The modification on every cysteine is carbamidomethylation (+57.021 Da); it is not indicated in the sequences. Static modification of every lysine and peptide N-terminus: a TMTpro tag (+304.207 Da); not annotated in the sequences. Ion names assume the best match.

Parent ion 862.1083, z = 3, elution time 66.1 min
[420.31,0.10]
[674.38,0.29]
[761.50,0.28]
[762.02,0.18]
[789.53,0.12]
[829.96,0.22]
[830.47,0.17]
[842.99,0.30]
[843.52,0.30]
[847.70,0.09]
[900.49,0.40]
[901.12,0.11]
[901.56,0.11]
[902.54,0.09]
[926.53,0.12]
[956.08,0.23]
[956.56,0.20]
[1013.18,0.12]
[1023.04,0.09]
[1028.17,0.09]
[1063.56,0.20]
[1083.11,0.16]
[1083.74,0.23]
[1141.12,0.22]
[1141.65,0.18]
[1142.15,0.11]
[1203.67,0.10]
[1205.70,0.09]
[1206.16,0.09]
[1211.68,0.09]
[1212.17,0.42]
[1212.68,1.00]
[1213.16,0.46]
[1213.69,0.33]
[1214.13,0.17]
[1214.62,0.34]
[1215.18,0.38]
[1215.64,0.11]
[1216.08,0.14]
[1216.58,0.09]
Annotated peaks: y_6 at 674.38, y_8 at 900.49, y_9 at 1063.56, y_11++ at 829.96, y_15++ at 1083.11, b_1 at 420.31, b_5 at 926.53, b_7++ at 761.50, b_8++ at 842.99, b_10++ at 956.08, b_12++ at 1028.17, b_14++ at 1141.12, b_15++ at 1205.70
Leading candidate: DITYEYKYPEGSPEER
Confidence: confident, 99%
Competing matches: nothing close
Chemical formula: C104[13C]14H176N22[15N]4O38 | Cleavages seen: 8 of 15 | Observed mass: 2583.303 Da | Order not fixed by the main ion series: I2-E5, Y6-K7, P9-E10, G11-S12, P13-E14

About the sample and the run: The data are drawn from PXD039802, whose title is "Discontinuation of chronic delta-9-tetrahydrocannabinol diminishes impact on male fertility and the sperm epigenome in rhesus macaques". Organism: Macaca mulatta. The sample: run type: fraction series; material: seminal fluid; mixed conditions: pre-THC, moderate THC, heavy THC and post-discontinuation samples plus pooled reference. Peptides were produced with trypsin as the protease. Spectra from Orbitrap Fusion. MS2 resolution: low (0.5 m/z tolerance).